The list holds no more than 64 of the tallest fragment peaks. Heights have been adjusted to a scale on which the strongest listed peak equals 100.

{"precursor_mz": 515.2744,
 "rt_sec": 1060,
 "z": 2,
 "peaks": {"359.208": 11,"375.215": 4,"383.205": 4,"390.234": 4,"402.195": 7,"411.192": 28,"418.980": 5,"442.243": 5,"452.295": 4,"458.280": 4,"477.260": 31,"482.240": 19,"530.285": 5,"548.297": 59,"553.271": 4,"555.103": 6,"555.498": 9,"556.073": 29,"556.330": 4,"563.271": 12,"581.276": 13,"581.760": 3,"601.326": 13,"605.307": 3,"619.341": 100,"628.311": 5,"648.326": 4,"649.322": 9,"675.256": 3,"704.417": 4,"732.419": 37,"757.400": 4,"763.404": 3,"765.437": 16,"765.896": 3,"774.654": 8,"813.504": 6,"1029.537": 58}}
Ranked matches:
- [-17.0265]-QWLAASDKK 0.99
Calculated mass: 1028.5291 Da; Precursor mass error: +5.0 ppm; Explained intensity: 58%; Bonds covered: 5 of 8; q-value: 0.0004; Observed mass: 1028.534 Da; Order taken from the database: Q1-W2, D7-K9
Fragment matches:
383.205,a3
390.234,y3
402.195,internal ASDK
411.192,b3
442.243,internal WLAA
477.260,y4
482.240,b4
530.285,y5-H2O
548.297,y5
553.271,b5
601.326,y6-H2O
619.341,y6
732.419,y7

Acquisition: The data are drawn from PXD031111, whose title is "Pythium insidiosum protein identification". Sampled organism(s): Pythium sp. PV So7. Enzyme: trypsin. Data acquired on Bruker Daltonics micrOTOF series.